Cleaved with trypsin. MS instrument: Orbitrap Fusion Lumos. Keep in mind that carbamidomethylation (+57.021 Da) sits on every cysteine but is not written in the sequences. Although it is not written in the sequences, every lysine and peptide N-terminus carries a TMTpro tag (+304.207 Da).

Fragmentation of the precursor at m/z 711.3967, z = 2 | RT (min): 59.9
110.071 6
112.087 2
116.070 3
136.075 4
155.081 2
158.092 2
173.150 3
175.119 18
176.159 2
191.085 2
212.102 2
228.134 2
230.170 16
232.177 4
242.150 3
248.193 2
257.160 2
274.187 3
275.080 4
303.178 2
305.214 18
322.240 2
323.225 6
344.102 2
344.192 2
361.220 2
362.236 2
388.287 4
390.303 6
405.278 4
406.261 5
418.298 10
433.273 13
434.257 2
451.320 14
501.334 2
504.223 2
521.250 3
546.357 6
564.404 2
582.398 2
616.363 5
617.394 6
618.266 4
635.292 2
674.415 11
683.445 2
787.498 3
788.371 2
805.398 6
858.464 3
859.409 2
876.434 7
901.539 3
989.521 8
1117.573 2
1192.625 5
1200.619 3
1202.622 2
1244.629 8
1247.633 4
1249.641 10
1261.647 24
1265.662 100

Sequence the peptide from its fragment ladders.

Taking the precursor at m/z 711.3967 with its charge of 2+, we get a neutral mass of 1420.779 Da.

y ions: C-terminus first, starting mass water plus a proton (19.018):
y1 175.119: +156.101 = R
y2 274.187: +99.068 = V
y3 361.220: +87.033 = S
y4 521.250: +160.030 = C(+57.02)
y5 635.292: +114.042 = N
y7 805.398: +170.106 = a gap, perhaps A + V, or G + L/I
y8 876.434: +71.036 = A
y9 989.521: +113.087 = L/I
MH+ exceeds the last y ion by 432.27, corresponding to Q with the terminal +304.21

b series (read from the N-terminus; start 1.007, a proton):
b1 433.273: +432.266 = Q with the terminal +304.21
b2 546.357: +113.084 = L/I
b3 617.394: +71.037 = A
b4 674.415: +57.021 = G
b5 787.498: +113.083 = L/I
b6 901.539: +114.041 = N

It matches QLAGLNCSVR, which is 1420.778 Da by calculation. Telling L from I takes more than these masses.

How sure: firm
Assignments:
ion	m/z
R-NH3 immonium	112.087
y1-NH3	158.092
y1	175.119
internal LAG	242.150
y2-NH3	257.160
y2	274.187
whole tag	305.214
y3-NH3	344.192
y3	361.220
a1	405.278
b1	433.273
y4-NH3	504.223
y4	521.250
b2	546.357
b3	617.394
y5-NH3	618.266
y5	635.292
b4	674.415
b5	787.498
y7-NH3	788.371
y7	805.398
y8-NH3	859.409
y8	876.434
b6	901.539
y9	989.521